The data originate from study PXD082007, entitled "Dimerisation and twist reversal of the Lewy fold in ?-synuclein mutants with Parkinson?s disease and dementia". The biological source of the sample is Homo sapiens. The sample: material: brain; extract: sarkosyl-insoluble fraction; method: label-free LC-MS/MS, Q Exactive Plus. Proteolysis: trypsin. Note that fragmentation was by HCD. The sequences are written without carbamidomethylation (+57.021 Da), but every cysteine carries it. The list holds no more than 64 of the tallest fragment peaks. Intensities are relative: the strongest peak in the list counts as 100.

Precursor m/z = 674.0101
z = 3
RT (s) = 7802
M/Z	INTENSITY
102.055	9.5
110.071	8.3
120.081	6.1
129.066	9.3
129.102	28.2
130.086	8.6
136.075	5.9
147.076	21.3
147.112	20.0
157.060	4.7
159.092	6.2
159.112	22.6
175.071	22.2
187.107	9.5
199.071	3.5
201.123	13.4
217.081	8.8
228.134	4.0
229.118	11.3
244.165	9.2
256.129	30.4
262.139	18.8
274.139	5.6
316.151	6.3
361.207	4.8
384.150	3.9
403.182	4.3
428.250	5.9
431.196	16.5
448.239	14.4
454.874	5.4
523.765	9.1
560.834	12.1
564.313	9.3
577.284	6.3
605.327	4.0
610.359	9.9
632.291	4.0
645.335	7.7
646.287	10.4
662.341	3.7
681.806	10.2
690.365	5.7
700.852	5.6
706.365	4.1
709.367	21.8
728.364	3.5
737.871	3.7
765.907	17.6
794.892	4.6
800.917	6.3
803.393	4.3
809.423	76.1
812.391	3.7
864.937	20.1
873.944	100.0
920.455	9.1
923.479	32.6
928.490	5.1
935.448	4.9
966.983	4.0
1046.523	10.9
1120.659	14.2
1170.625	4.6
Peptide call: SSVESLQNRVTELESVDK (0.99)
Mods: none
Chemical formula: C83H142N24O34
Calculated monoisotopic mass: 2019.0120 Da
Mass error: -1.8 ppm
Observed mass: 2019.008 Da
Explained peaks: 102.055 imm. E, 129.102 y1-H2O+, 130.086 y1-NH3+, 147.076 a2+, 147.112 y1+, 157.060 b2-H2O+, 159.112 internal-SV-CO, 175.071 b2+, 187.107 internal-SV, 199.071 internal-ES-H2O, 201.123 internal-SL, 217.081 internal-ES, 229.118 internal-VE, 256.129 b3-H2O+, 262.139 y2+, 274.139 b3+, 316.151 internal-SVE, 361.207 y3+, 403.182 b4+, 448.239 y4+, 577.284 y5+, 645.335 y11++, 690.365 y6+, 700.852 y12-NH3++, 709.367 y12++, 765.907 y13++, 800.917 y14-NH3++, 809.423 y14++, 864.937 y15-H2O++, 873.944 y15++, 920.455 y8+, 923.479 y16++